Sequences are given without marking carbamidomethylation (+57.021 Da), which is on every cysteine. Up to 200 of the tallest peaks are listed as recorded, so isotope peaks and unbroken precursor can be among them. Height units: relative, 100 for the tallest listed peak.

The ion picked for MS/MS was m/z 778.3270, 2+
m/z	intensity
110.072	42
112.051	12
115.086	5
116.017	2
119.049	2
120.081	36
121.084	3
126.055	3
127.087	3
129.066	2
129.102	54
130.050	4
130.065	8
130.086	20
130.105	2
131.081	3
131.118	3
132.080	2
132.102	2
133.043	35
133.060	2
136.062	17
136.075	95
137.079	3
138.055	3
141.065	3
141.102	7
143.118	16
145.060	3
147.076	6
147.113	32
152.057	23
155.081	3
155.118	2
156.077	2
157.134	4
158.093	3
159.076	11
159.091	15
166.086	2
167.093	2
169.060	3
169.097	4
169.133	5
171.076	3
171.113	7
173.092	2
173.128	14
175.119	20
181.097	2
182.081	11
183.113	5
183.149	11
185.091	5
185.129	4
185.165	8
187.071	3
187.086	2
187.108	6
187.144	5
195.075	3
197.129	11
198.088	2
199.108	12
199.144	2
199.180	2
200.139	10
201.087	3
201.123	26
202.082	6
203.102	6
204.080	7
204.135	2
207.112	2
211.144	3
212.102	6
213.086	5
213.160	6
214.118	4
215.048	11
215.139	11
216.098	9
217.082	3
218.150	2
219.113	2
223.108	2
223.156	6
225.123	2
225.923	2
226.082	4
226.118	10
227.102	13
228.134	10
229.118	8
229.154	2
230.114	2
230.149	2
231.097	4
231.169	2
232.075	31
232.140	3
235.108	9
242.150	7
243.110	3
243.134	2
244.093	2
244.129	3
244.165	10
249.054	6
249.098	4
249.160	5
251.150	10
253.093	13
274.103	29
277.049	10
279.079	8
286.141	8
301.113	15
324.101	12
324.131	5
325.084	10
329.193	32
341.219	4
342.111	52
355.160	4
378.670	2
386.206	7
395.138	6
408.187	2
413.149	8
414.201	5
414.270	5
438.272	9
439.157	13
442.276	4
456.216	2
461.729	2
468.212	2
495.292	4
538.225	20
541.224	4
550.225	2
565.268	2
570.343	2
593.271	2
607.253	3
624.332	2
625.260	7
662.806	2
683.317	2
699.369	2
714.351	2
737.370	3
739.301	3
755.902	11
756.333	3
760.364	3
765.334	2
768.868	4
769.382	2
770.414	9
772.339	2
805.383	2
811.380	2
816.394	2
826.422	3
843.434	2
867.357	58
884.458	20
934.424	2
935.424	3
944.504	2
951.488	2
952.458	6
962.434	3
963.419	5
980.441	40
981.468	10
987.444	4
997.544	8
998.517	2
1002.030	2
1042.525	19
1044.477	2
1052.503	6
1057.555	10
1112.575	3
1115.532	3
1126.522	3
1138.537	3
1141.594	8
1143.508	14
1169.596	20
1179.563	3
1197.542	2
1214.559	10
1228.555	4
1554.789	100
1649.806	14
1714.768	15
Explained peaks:
- y1, 182.081
- y2, 342.111
- y3, 413.149
- b2, 253.093
- b3, 324.131
- b4, 439.157
- b5, 538.225
- b6, 625.260
- b7, 739.301
- b8, 867.357
- b9, 980.441
- b10, 1143.508
- y2-H2O, 324.101
- y3-H2O, 395.138
- b6-H2O, 607.253
- b9-H2O, 962.434
- b9-NH3, 963.419
- internal-ADV, 286.141
- imm. H, 110.072
- imm. C(cam), 133.043
- imm. Y, 136.075
- imm. Y isotope, 137.079
Sequence: DHADVSNQLYACY, high
PTMs: only the fixed ones
Formula: C66H94N18O24S
Mass error: -0.9 ppm
Matched intensity: 27%
Backbone bonds with an ion: 11 of 12
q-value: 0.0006
Protein match: V-type proton ATPase subunit B, brain isoform (Atp6v1b2, P62814)
Organism: Mus musculus
Neutral mass: 1554.639 Da
Specificity: one end was not made by the enzyme

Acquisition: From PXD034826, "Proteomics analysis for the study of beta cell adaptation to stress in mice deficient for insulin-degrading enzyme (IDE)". Sample source (organism): Mus musculus. Sample conditions: strain: NOD; material: pancreatic islets. Proteolysis was carried out with trypsin. The mass spectrometer was timsTOF. Fragments with a clear isotope pattern were recalculated as singly charged ions.